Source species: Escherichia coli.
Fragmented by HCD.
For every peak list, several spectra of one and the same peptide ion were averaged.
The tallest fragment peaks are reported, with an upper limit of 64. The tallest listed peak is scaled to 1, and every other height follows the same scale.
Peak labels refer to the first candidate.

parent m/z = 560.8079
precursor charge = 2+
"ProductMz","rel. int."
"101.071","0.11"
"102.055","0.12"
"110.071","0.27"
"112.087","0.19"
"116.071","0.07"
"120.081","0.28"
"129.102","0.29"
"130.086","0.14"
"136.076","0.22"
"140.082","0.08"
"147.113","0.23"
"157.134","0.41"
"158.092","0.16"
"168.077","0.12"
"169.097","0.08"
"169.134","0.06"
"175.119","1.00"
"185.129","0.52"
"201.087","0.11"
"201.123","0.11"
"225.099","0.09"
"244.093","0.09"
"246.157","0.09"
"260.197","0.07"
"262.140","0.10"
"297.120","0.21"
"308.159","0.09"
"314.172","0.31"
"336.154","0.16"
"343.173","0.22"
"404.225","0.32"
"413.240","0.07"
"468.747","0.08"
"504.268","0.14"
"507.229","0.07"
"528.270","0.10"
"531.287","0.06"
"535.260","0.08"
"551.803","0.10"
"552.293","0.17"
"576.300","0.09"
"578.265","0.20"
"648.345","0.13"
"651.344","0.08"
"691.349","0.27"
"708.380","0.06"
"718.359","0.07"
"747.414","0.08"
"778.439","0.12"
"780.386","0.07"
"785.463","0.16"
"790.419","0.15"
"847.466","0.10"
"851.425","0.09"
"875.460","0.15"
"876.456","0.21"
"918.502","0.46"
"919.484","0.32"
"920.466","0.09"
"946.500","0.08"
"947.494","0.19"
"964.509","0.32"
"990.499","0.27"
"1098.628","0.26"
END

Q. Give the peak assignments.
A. 175.119 = y1; 246.157 = y2; 785.463 = y8; 468.747 = y9 2+; 504.268 = y10 2+; 185.129 = b2; 336.154 = b3; 875.460 = b9; 946.500 = b10; 158.092 = y1-NH3; 343.173 = y3-NH3; 990.499 = y10-NH3; 157.134 = a2; 308.159 = a3; 847.466 = a9; 918.502 = a10; 551.803 = p-H2O 2+; 552.293 = p-NH3 2+; 112.087 = imm. R-NH3

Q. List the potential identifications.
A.
- LAEVLAAANAR, carrying a sodium ion in place of a proton (+21.982 Da) at an undetermined site (prob. 99%)

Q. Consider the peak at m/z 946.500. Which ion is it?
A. What appears at m/z 946.500 is b10, namely the first 10 residues (LAEVLAAANA), charge 1+.

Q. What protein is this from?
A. Large ribosomal subunit protein bL9 (rplI, P0A7R1), residues 58 to 68.

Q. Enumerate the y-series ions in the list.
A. y1, y2, y8, y9 and y10.